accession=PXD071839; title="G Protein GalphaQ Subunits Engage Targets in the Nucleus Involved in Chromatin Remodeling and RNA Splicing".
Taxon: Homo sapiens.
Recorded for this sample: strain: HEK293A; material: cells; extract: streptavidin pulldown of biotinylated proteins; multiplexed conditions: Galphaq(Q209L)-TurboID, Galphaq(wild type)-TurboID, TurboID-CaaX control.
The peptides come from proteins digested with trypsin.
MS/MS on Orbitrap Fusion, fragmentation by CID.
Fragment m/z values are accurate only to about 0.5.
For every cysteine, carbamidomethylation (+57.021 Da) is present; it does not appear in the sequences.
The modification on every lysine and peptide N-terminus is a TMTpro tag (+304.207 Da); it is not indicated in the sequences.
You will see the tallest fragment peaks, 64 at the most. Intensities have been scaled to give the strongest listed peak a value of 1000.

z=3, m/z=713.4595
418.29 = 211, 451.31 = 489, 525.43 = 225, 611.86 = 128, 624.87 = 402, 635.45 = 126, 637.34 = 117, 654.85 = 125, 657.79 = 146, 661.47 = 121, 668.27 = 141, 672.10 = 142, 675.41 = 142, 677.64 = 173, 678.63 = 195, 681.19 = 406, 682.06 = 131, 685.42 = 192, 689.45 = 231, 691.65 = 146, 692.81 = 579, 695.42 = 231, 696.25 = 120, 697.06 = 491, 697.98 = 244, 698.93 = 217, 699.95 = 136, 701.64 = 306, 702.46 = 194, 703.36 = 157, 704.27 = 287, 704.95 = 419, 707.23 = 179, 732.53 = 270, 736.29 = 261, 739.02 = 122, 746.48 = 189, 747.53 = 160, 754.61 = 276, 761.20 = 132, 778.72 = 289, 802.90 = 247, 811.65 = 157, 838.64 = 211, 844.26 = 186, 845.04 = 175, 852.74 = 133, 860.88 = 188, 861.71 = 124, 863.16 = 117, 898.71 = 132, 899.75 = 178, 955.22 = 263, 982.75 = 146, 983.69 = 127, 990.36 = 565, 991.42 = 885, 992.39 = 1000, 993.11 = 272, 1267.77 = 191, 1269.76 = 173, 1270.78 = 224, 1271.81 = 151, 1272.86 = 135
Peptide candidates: {"LVGTPGAELLKK": "fairly confident, 85%"}
Molecular formula: C80[13C]21H175N17[15N]6O25; Precursor error: -4.2 ppm; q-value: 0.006; Protein match: Mitogen-activated protein kinase 14 (MAPK14, Q16539); Organism: Homo sapiens; Observed mass: 2137.357 Da
Interpreted peaks: b1 (418.29), y1 (451.31), b4 (675.41), y8²⁺ (732.53), y10²⁺ (811.65)